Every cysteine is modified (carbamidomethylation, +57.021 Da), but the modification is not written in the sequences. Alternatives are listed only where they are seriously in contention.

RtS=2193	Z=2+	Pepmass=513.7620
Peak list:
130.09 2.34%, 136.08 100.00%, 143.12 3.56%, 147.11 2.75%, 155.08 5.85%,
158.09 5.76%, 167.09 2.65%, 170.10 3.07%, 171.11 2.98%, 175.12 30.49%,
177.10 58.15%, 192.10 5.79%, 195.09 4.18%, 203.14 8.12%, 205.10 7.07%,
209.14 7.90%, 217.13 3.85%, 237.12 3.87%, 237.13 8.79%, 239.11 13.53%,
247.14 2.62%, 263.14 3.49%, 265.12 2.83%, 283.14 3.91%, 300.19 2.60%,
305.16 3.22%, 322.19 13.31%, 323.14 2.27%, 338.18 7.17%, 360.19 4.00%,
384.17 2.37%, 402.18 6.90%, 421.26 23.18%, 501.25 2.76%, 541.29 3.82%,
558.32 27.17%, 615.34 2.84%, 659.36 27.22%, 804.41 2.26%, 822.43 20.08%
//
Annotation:
ion	m/z
y1 +R	175.12
y2 +F	322.19
y3 +V	421.26
y4 +H	558.32
y5 +T	659.36
y6 +Y	822.43
b2 +GF	205.10
y1-NH3	158.09
y2-NH3	305.16
y4-NH3	541.29
y6-H2O	804.41
a2	177.10
int HV-CO	209.14
int YT-CO	237.12
int HV	237.13
int TH	239.11
int VF	247.14
int YT	265.12
int THV	338.18
int YTH-H2O	384.17
int YTH	402.18
int YTHV	501.25
imm Y	136.08
Proposed sequence: GFYTHVFR
Est. probability: 0.99
Modified residues: none | Elemental formula: C50H67N13O11 | Calculated mass: 1025.5083 Da | Share of listed intensity explained: 86% | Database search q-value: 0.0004 | Specificity: one end was not made by the enzyme | Residues the ladder does not order: G1-F2

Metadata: Source organism: Equus caballus. Sample details: material: synovial fluid; health: osteochondrosis; extract: ProteoMiner low-abundance protein enrichment, on-bead tryptic digest. Proteins were digested with trypsin. Data were collected on Q Exactive.